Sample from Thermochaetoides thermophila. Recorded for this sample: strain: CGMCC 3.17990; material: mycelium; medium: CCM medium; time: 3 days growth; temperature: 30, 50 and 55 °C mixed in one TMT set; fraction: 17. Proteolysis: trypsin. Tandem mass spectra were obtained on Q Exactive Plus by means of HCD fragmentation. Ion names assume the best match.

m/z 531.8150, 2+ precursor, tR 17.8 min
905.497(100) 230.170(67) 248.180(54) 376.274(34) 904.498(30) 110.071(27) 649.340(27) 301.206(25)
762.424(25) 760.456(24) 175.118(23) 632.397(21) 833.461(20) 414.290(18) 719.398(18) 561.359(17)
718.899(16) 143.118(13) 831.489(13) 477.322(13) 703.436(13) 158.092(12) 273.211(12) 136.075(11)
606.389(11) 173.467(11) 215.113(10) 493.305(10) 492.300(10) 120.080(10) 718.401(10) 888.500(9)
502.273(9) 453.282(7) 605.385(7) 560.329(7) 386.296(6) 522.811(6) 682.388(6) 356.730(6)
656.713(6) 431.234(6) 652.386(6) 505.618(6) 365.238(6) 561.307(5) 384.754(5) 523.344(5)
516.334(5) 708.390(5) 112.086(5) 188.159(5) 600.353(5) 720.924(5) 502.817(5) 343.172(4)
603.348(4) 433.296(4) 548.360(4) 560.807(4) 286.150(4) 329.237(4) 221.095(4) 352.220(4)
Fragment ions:
- imm R-NH3, 112.09
- imm F, 120.08
- y1-NH3+, 158.09
- y1+, 175.12
- y2-NH3+, 215.11
- tag ion, 230.17
- a1+, 273.21
- y3-NH3+, 286.15
- b1+, 301.21
- y4-NH3+, 343.17
- a2+, 386.30
- b2+, 414.29
- y5+, 431.23
- y6+, 502.27
- p-H2O++, 522.81
- b3+, 561.36
- b4+, 632.40
- y7+, 649.34
- b5+, 703.44
- b6+, 760.46
- y8+, 762.42
- b7+, 831.49
Peptide: (tmt)-AIFAAGAGR, probability 99%
PTMs: a TMT 6/10/11-plex tag on the N-terminus
Formula: C45[13C]4H80N13[15N]O12
Calculated monoisotopic mass: 1061.6185 Da
Precursor mass error: -2.8 ppm
Share of listed intensity explained: 40%
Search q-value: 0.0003
Neutral mass: 1061.615 Da